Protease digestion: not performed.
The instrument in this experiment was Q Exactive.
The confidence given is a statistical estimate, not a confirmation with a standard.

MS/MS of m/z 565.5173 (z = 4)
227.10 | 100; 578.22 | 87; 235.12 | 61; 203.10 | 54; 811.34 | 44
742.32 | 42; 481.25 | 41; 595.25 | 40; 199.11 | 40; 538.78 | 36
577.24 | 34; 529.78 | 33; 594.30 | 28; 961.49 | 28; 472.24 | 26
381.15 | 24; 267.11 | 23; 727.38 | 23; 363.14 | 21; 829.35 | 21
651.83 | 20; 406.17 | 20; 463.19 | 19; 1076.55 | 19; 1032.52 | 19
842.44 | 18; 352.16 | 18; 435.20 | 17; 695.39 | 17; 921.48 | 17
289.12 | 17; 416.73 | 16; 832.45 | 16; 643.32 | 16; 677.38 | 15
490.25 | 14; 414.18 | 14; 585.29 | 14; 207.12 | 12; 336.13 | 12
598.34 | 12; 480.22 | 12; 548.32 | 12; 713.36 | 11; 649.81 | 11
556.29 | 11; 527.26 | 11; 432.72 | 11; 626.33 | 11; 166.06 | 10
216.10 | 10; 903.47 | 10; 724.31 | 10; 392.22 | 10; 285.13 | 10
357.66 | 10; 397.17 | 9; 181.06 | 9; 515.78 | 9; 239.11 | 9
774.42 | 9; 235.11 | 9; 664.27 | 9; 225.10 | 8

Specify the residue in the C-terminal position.
Proline (P)

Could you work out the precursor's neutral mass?
The calculation (m/z − 1.00728) × 4 returns 2258.040 Da.

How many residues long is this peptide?
19 residues.

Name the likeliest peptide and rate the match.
{"QDHVDFSQPEPHTVLFHEP": "firm, 99%"}

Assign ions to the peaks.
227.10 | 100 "y2-H2O"; 578.22 | 87 "b5-NH3"; 235.12 | 61 "int(PH)"; 203.10 | 54 "unassigned"; 811.34 | 44 "b7-H2O"
742.32 | 42 "b6"; 481.25 | 41 "y8-H2O 2+"; 595.25 | 40 "b5"; 199.11 | 40 "unassigned"; 538.78 | 36 "y9 2+"
577.24 | 34 "b5-H2O"; 529.78 | 33 "y9-H2O 2+"; 594.30 | 28 "y10-H2O 2+"; 961.49 | 28 "y8-H2O"; 472.24 | 26 "unassigned"
381.15 | 24 "b3"; 267.11 | 23 "int(HE)"; 727.38 | 23 "unassigned"; 363.14 | 21 "b3-H2O"; 829.35 | 21 "b7"
651.83 | 20 "y11 2+"; 406.17 | 20 "b7-H2O 2+"; 463.19 | 19 "b4-NH3"; 1076.55 | 19 "y9"; 1032.52 | 19 "unassigned"
842.44 | 18 "y7"; 352.16 | 18 "int(DHV)"; 435.20 | 17 "unassigned"; 695.39 | 17 "int(PHTVLF)"; 921.48 | 17 "unassigned"
289.12 | 17 "b5-H2O 2+"; 416.73 | 16 "unassigned"; 832.45 | 16 "unassigned"; 643.32 | 16 "unassigned"; 677.38 | 15 "unassigned"
490.25 | 14 "y8 2+"; 414.18 | 14 "int(FHE)"; 585.29 | 14 "unassigned"; 207.12 | 12 "int(PH-CO)"; 336.13 | 12 "unassigned"
598.34 | 12 "unassigned"; 480.22 | 12 "b4"; 548.32 | 12 "int(PHTVL)"; 713.36 | 11 "unassigned"; 649.81 | 11 "unassigned"
556.29 | 11 "unassigned"; 527.26 | 11 "int(LFHE)"; 432.72 | 11 "unassigned"; 626.33 | 11 "unassigned"; 166.06 | 10 "unassigned"
216.10 | 10 "a2"; 903.47 | 10 "unassigned"; 724.31 | 10 "b6-H2O"; 392.22 | 10 "unassigned"; 285.13 | 10 "int(FH)"
357.66 | 10 "unassigned"; 397.17 | 9 "unassigned"; 181.06 | 9 "unassigned"; 515.78 | 9 "unassigned"; 239.11 | 9 "int(HT)"
774.42 | 9 "unassigned"; 235.11 | 9 "int(FS)"; 664.27 | 9 "unassigned"; 225.10 | 8 "unassigned"

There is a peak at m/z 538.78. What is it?
Ion y9 2+ is the peak at m/z 538.78: the last 9 residues (PHTVLFHEP), charge 2+.

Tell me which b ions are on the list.
b3, b4, b5, b6 and b7.

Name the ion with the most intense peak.
The identity of the m/z 227.10 peak is y2-H2O: the last 2 residues (EP), charge 1+ after loss of water.

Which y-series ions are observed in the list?
y7, y8, y9 and y11.